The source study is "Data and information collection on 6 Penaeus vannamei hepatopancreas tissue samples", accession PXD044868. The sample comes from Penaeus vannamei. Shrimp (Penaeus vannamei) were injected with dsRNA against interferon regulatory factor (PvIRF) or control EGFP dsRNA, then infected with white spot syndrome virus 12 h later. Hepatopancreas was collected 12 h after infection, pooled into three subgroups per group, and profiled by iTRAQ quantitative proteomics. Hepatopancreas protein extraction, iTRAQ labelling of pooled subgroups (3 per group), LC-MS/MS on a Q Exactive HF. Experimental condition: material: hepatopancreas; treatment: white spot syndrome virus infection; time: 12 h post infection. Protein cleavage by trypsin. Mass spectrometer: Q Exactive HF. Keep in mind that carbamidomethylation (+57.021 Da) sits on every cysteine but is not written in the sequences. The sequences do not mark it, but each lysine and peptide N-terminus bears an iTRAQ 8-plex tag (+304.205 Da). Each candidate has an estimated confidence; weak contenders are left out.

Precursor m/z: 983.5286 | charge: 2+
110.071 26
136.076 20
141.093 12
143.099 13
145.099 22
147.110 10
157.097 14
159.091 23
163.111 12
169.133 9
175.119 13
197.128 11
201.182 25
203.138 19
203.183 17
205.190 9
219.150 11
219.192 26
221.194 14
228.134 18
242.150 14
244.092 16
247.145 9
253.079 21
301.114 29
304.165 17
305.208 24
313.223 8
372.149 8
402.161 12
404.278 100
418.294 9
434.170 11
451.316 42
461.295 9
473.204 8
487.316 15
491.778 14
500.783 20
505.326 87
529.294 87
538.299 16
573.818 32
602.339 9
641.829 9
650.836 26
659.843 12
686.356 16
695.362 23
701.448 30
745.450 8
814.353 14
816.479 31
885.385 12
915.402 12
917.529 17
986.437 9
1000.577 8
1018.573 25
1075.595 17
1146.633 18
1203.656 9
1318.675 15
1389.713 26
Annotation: y2 = 203.138; internal VGA = 228.134; internal GAL = 242.150; internal AGD = 244.092; internal GAGD = 301.114; internal FVG = 304.165; b1 = 404.278; b2-H2O = 487.316; b2 = 505.326; b4 = 701.448; b5 = 816.479; b6 = 917.529; b7-H2O = 1000.577; b7 = 1018.573; b8 = 1075.595; b9 = 1146.633; b10 = 1203.656; b11 = 1318.675; b12 = 1389.713
Interpretation: VTPVDTTGAGDAFVGALA (confidence 99%)
Modified residues: only the fixed ones; Molecular formula: C80[13C]7H140N21[15N]O29; Calculated mass: 1965.0362 Da; Mass error: +3.3 ppm; Intensity explained: 40%; Bonds covered: 12 of 17; Protein match: Ribokinase (C7M84_003814, A0A423TM40); Organism: Penaeus vannamei; Measured neutral mass: 1965.043 Da; Termini: one end was not made by the enzyme; Residues the ladder does not order: P3-V4, F13-A16, L17-A18